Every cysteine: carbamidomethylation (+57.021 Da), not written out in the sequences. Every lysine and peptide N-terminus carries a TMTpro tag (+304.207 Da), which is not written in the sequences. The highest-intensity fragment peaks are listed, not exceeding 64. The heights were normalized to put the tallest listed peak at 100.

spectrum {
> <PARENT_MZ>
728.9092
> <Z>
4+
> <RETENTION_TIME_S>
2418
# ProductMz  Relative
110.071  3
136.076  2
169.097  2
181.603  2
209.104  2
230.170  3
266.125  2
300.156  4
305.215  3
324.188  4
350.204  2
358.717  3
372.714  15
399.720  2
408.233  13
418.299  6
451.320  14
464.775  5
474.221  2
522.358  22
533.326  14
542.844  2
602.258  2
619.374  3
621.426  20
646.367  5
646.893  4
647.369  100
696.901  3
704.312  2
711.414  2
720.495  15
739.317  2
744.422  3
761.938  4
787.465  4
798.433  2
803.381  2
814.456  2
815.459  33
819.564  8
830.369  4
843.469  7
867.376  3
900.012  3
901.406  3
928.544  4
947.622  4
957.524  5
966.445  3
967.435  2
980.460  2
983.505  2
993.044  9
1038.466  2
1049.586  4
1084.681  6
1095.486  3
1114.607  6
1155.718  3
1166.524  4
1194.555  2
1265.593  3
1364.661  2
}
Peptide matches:
1. IDNPAIADIYTEHAHQVVVAK, probability 99%
Modified residues: only the fixed ones | Chemical formula: C119[13C]14H212N30[15N]4O38 | Calculated mass: 2911.6053 Da | Bonds covered: 20 of 20 | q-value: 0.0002 | Organism: Mus musculus | Measured neutral mass: 2911.608 Da | Peptide ends: one end was not made by the enzyme | Stretches of unproven order: none
Annotation:
H immonium	110.071
Y immonium	136.076
internal PA	169.097
internal HA	209.104
internal HQ	266.125
internal IAD	300.156
tag ion	305.215
b1+	418.299
y1+	451.320
internal HAHQ	474.221
y2+	522.358
b2+	533.326
y7++	542.844
a3+	619.374
y3+	621.426
y9++	646.893
b3+	647.369
y10++	711.414
y4+	720.495
b4+	744.422
y11++	761.938
a5+	787.465
b5-NH3+	798.433
b5+	815.459
y5+	819.564
y12++	843.469
y13++	900.012
b6+	928.544
y6+	947.622
y14++	957.524
b15++	983.505
y15++	993.044
y16++	1049.586
y7+	1084.681
b8+	1114.607
y8+	1155.718

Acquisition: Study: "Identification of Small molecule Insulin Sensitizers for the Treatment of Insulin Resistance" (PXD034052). Species of origin: Mus musculus. The sample: multiplex: pooled TMTpro-16plex channels of mixed experimental conditions. The digesting enzyme was trypsin. Mass spectrometer Orbitrap Eclipse, fragmentation HCD.